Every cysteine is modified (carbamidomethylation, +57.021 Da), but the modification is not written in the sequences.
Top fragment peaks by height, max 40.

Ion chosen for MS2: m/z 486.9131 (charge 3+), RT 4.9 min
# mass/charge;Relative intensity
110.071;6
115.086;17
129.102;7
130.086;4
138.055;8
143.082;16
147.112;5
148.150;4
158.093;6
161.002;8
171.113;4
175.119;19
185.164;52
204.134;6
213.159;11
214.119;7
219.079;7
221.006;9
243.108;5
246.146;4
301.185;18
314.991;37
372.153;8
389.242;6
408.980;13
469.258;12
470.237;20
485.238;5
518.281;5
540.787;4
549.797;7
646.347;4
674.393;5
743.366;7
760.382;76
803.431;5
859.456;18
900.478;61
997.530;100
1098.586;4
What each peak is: 175.119: y1 +R, 674.393: y5, 803.431: y6 +E, 900.478: y7 +P, 997.530: y8 +P, 1098.586: y9 +T, 549.797: y9²⁺, 143.082: b2 +AA, 214.119: b3 +A, 158.093: y1-NH3, 540.787: y9-H2O²⁺, 115.086: a2, 219.079: internal-AM[+15.9949]
Leading candidate: AAAM[+15.9949]TPPEEELKR (confidence 99%)
Modified residues: oxidation on M4
Calculated monoisotopic mass: 1457.7184 Da
Precursor mass error: -0.7 ppm
Explained intensity: 42%
Cleavages seen: 8 of 12
Precursor neutral mass: 1457.717 Da
Stretches of unproven order: E9-K12

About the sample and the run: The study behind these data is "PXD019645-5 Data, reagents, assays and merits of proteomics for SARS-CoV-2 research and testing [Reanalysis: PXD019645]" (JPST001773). Proteins were cut into peptides with trypsin. Mass spectrometer: Orbitrap Fusion Lumos.